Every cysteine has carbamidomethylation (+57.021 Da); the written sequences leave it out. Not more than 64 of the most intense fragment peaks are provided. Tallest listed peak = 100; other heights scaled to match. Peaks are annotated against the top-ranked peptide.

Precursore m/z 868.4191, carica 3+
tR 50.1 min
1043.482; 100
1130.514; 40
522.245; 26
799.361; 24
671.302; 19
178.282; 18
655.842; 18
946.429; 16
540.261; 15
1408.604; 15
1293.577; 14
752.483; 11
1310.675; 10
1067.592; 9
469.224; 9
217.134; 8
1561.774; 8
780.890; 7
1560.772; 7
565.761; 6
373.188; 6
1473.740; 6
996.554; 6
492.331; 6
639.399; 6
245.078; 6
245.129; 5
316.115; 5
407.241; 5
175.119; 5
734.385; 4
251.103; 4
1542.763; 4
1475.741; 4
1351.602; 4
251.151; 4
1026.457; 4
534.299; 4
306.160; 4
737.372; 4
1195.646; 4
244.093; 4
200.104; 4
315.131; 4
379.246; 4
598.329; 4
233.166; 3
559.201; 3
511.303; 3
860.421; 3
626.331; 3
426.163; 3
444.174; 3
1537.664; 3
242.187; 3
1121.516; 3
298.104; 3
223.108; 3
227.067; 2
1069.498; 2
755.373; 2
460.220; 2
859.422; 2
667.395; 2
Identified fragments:
175.119: y1
200.104: int. AQ
217.134: int. PF-CO
223.108: int. YS-CO
227.067: int. DE-H2O
242.187: b2
244.093: int. QD
245.078: int. DE
245.129: int. PF
251.103: int. YS
251.151: int. HL
298.104: int. DEA-H2O
306.160: y2
315.131: int. AQD
316.115: int. DEA
373.188: int. PFQ
379.246: b3
444.174: int. DEAQ
460.220: int. SPFQ
469.224: y3
492.331: b4
511.303: int. HLFI
522.245: y8++
534.299: b9++
540.261: y4
565.761: y9++
598.329: b10++
639.399: b5
655.842: b11++
671.302: y5
737.372: b12++
752.483: b6
780.890: b13++
799.361: y6
946.429: y7
996.554: b8
1026.457: y8-NH3
1043.482: y8
1067.592: b9
1130.514: y9
1195.646: b10
1293.577: y10
1310.675: b11
1408.604: y11
1473.740: b12
1542.763: b13-H2O
1560.772: b13
1561.774: b13 isotope
Peptide: IKHLFIDEAQDYSPFQMAYMR (99%)
Modified residues: none
Molecular formula: C119H175N29O33S2
Theoretical neutral mass: 2602.2349 Da
Bonds covered: 18 of 20
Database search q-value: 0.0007

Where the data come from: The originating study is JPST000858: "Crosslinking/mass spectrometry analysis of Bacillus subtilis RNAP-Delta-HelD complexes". Recorded for this sample: organism: Bacillus subtilis; material: purified RNA polymerase complex; genotype: RNAP from helD and rpoE (delta) deletion strain; treatment: HelD added; extract: SEC-enriched crosslinked peptides; fraction: SEC fraction 8. Enzymatic digestion was performed using trypsin. Instrument for these spectra: Orbitrap Fusion Lumos.